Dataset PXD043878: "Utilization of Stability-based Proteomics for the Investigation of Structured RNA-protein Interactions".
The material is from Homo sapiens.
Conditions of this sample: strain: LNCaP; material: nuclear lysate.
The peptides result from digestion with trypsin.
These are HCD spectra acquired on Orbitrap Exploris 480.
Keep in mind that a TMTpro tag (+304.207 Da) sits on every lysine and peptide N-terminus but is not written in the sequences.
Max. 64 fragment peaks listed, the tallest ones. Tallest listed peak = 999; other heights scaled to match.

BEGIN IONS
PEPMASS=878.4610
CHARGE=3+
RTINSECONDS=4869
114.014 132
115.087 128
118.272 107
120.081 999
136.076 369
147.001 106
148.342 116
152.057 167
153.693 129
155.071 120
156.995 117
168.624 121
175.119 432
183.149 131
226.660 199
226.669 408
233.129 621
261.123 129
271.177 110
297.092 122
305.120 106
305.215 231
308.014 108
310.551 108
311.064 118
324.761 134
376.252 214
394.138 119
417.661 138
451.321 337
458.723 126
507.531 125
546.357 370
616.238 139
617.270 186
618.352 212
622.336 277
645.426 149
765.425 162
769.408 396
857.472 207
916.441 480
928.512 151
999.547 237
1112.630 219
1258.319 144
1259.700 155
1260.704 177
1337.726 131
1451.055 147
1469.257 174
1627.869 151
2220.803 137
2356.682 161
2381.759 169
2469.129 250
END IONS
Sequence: TSEFM(ox)PYVVFIAAPELETLR
Reliability: 0.90
Elemental formula: C116[13C]7H190N24[15N]2O35S; Theoretical neutral mass: 2632.3783 Da; Error: -6.5 ppm; Bonds covered: 9 of 19; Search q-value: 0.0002; Protein match: Protein PALS2 (PALS2, Q9NZW5); Residues: 446-465; Organism: Homo sapiens
Peak assignments: 120.081 [immonium F]; 136.076 [immonium Y]; 175.119 [y1]; 271.177 [y2-NH3]; 305.215 [cleaved tag]; 622.336 [b3]; 769.408 [b4]; 857.472 [y7]; 916.441 [b5]; 928.512 [y8]; 999.547 [y9]; 1112.630 [y10]; 1259.700 [y11]; 1260.704 [y11+i]